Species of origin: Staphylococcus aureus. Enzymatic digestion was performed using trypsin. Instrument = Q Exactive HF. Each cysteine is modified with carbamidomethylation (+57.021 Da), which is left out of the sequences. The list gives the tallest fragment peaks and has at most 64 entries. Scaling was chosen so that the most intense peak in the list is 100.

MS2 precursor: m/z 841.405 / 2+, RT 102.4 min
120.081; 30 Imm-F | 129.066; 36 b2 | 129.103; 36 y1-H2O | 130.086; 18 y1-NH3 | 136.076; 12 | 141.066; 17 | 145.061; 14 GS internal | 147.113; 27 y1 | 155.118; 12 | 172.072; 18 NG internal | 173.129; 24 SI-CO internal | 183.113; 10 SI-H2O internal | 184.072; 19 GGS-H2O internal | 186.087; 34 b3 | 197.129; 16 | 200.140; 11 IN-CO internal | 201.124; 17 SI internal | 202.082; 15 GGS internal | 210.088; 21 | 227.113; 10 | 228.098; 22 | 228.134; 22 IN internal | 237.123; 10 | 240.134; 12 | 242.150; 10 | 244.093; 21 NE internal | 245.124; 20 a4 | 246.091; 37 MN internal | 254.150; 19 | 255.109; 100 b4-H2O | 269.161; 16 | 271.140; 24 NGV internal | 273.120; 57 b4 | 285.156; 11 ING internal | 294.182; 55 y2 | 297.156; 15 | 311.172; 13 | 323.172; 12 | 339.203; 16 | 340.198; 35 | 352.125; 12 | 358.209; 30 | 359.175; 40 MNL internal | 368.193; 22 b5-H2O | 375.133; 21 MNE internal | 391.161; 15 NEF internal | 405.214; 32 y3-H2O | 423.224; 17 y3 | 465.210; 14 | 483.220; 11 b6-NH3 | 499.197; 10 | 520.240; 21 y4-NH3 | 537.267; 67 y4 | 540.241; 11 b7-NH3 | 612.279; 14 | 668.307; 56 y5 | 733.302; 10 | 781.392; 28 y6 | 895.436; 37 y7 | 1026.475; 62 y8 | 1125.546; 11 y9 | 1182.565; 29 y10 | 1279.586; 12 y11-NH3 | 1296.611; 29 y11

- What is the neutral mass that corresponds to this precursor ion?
  1680.795 Da, obtained as 2 × (m/z − 1.00728).

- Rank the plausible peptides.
  AGGSINGVMNLMNEFK 0.99

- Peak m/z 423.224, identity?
  m/z: 423.224 | Ion: y3 | Description: the last 3 residues (EFK), charge 1+